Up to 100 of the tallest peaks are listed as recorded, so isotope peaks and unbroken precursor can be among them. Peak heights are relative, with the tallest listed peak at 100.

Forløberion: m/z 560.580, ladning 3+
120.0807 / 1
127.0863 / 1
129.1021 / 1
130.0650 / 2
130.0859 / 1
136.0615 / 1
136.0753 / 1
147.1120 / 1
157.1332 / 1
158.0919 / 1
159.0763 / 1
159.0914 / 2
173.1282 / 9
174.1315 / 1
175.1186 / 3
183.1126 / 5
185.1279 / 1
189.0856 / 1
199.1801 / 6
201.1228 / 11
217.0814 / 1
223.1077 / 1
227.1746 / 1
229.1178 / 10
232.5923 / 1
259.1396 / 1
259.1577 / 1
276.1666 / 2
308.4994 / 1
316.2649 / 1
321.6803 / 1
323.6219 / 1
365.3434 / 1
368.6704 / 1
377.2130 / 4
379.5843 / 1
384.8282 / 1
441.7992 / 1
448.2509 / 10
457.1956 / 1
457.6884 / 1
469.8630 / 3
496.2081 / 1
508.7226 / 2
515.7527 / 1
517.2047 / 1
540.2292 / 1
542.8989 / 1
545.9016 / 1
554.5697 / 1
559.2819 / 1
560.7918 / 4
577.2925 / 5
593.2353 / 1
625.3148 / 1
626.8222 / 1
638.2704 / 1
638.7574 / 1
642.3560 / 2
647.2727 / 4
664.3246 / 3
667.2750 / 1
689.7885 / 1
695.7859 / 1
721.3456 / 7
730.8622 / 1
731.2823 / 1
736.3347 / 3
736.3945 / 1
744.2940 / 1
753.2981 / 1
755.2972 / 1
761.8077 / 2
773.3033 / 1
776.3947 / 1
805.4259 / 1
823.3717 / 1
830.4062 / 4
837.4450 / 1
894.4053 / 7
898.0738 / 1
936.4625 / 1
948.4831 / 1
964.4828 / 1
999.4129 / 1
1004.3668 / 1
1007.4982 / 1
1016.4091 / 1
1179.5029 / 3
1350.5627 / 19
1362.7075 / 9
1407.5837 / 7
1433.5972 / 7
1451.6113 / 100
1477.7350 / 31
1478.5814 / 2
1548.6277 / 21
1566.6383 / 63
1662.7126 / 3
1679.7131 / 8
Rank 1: no confident match

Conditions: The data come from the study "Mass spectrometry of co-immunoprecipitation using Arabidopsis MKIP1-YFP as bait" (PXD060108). Origin (species): Arabidopsis thaliana. The sample: strain: Col-0; extract: anti-YFP co-immunoprecipitate. The protease used was trypsin. Acquisition instrument: Q Exactive. Processing: isotope clusters collapsed and converted to charge 1; other peaks left as measured.